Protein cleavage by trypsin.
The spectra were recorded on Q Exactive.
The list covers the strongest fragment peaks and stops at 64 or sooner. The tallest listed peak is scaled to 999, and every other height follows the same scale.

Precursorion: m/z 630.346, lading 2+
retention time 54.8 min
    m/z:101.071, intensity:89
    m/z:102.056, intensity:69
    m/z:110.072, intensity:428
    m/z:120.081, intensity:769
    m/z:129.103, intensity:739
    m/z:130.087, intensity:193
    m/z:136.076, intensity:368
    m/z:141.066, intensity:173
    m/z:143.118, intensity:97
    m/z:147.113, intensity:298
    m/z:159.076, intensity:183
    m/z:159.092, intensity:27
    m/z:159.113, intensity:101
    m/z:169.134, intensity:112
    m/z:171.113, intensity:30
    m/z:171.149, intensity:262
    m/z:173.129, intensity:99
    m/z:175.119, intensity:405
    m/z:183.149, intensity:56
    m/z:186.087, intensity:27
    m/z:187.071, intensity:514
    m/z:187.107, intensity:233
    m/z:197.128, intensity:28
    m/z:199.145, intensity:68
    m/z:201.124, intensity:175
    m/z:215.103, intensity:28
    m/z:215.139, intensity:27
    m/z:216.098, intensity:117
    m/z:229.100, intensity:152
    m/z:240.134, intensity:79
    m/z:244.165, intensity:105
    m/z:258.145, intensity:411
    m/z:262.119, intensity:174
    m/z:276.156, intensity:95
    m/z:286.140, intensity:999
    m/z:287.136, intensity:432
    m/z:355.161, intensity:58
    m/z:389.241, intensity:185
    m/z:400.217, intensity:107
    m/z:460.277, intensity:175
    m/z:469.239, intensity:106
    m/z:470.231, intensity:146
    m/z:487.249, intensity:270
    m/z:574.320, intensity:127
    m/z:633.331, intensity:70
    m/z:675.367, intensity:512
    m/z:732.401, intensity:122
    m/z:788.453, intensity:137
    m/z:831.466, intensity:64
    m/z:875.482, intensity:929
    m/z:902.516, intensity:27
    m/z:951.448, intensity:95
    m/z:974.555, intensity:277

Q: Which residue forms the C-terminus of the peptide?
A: K, lysine.

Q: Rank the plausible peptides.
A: ADVVSITNALEK
Conf.: firm, 99%

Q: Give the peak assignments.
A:
147.113: y1
276.156: y2
389.241: y3
460.277: y4
574.320: y5
675.367: y6
788.453: y7
875.482: y8
974.555: y9
187.071: b2
286.140: b3
129.103: y1-H2O
130.087: y1-NH3
159.076: a2
258.145: a3
159.113: internal VS-CO
171.149: internal VV-CO
173.129: internal SI-CO
186.087: internal NA
187.107: internal VS
197.128: internal IT-H2O
199.145: internal VV
201.124: internal SI
215.103: internal DV
215.139: internal IT
216.098: internal TN
287.136: internal TNA
400.217: internal ITNA
102.056: imm. E

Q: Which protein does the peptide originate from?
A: Alpha-soluble NSF attachment protein 1 (ASNAP1, Q9LXZ5), residues 258 to 269; the same sequence is also encoded elsewhere (other genes: 5).

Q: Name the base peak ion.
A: The peak at m/z 286.140 is the ion b3, which here means the first 3 residues (ADV), charge 1+.